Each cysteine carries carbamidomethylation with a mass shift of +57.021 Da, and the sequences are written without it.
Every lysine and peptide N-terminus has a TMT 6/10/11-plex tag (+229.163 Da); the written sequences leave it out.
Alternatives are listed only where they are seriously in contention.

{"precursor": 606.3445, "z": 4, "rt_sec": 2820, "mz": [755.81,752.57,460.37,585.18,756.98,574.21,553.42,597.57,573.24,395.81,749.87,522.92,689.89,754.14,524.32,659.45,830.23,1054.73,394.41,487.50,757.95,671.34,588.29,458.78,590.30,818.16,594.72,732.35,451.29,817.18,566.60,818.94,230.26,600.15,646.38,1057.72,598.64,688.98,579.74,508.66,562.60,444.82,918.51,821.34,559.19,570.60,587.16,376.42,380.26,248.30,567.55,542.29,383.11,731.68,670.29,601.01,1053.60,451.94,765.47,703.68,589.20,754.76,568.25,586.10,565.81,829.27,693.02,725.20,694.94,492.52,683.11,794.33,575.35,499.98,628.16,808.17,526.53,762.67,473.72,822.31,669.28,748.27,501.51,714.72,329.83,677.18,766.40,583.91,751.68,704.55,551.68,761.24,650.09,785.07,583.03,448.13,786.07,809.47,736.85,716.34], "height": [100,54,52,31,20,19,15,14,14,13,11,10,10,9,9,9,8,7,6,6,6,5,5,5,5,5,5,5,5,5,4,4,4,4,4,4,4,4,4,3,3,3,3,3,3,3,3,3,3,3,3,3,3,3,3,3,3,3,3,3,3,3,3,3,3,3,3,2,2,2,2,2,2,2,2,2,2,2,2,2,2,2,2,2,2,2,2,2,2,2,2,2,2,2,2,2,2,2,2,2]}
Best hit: KAEEGASGEADEGKK
Confidence: near certain
Modifications: only the fixed ones | Bond coverage: 6 of 14 | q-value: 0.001 | Source protein: Multidrug resistance-associated protein (PAPYR_3321, A0ABQ8UMA8) | Organism: Paratrimastix pyriformis | Observed mass: 2421.349 Da
Peak annotations:
376.42: y1
395.81: y3^2
553.42: y6^2
689.89: y9^2
754.14: y11^2
522.92: b6^2
659.45: b9^2
752.57: b11^2
460.37: y9^3 or y4^2

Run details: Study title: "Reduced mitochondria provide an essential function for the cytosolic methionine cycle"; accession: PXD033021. In terms of species, the sample is from Paratrimastix pyriformis. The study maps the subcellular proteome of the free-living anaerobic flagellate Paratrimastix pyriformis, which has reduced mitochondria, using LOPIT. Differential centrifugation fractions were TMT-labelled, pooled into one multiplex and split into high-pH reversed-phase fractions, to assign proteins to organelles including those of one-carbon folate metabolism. Experimental condition: material: cells; tmt channels: differential centrifugation subcellular fractions (LOPIT). The peptides result from digestion with trypsin. Spectra were recorded on Orbitrap Fusion using CID fragmentation. The fragment scans are low resolution (about ±0.5 m/z).